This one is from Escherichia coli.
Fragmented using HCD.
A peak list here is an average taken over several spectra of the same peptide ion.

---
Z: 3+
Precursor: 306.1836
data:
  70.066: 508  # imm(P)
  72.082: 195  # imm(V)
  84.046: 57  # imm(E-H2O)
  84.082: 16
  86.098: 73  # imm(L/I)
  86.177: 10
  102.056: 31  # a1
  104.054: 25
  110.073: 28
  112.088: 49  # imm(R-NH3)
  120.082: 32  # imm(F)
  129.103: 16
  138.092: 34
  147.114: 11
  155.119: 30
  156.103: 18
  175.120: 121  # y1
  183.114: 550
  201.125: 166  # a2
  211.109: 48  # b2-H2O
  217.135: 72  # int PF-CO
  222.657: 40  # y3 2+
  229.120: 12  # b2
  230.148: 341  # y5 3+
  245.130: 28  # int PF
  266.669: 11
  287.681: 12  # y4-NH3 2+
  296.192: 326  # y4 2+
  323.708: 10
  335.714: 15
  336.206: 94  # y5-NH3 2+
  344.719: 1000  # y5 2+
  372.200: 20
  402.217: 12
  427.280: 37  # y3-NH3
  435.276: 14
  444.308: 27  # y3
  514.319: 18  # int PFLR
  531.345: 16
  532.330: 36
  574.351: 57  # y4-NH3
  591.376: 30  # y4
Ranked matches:
* EVPFLRR | strong
Modified residues: none
Monoisotopic mass: 915.5290 Da
Organism: Escherichia coli